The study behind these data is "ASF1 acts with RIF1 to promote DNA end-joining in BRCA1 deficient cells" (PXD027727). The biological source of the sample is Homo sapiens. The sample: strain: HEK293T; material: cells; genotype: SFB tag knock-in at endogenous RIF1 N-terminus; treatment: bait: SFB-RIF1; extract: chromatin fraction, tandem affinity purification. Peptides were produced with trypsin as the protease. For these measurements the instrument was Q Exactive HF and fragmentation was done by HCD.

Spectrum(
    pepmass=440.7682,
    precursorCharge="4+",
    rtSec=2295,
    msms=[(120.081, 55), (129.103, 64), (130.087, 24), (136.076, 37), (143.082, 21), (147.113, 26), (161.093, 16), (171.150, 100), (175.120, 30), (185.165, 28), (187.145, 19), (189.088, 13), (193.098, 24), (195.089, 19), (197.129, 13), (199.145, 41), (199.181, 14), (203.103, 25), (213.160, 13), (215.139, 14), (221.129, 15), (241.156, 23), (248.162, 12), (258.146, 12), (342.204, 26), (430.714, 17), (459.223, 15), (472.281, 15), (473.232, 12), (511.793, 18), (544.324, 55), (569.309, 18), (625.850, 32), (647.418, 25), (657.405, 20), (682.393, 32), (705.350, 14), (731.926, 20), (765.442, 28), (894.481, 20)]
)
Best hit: VVVVILDKEHRPVEK (confidence 0.99)
Modifications: none; Matched intensity: 46%; Cleavages seen: 10 of 14; Residues whose order the peaks leave open: H10-R11, P12-E14
Peak labels:
171.150	a2
129.103	y1-H2O
199.145	b2
625.850	y10++
682.393	y11++
765.442	y6
342.204	int ILD
147.113	y1
130.087	y1-NH3
894.481	y7
731.926	y12++
511.793	y8++
569.309	y9++
472.281	y4
258.146	y2-H2O